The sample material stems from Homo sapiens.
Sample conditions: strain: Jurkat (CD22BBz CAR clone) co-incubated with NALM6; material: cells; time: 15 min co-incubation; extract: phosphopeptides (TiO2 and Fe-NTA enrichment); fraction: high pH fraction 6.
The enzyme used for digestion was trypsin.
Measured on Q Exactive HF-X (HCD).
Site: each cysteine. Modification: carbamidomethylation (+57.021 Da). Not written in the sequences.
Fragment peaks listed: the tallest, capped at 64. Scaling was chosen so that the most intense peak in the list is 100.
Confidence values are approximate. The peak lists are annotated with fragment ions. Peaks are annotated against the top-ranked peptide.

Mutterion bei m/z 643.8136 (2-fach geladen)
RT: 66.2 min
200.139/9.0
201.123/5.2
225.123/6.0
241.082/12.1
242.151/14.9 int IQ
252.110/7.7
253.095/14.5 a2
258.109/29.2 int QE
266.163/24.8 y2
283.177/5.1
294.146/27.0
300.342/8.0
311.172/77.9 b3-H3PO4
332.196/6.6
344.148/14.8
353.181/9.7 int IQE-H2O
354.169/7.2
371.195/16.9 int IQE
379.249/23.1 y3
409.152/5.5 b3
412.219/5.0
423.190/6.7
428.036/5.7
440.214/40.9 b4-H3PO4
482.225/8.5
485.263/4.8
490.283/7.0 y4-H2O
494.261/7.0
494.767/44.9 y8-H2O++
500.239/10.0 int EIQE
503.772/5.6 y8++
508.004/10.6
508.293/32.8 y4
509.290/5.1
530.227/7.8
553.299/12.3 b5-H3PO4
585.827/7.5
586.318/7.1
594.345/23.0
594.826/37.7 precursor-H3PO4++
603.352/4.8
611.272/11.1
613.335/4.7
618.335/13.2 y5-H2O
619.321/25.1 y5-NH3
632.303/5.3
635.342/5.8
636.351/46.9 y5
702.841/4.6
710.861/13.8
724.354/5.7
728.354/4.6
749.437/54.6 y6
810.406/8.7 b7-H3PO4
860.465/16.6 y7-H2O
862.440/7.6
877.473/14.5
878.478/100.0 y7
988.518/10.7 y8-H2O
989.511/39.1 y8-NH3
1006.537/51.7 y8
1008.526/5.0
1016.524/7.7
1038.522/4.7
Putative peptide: S(ph)IQEIQELDK(+4) - 99%
Chemical formula: C51H84[2H]4N13O23P | Matched intensity: 72% | Backbone bonds with an ion: 7 of 9 | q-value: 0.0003 | From protein: Rho GDP-dissociation inhibitor 1 (ARHGDIA, P52565) | Location: 34-43 | Residues the ladder does not order: S1-I2, D9-K10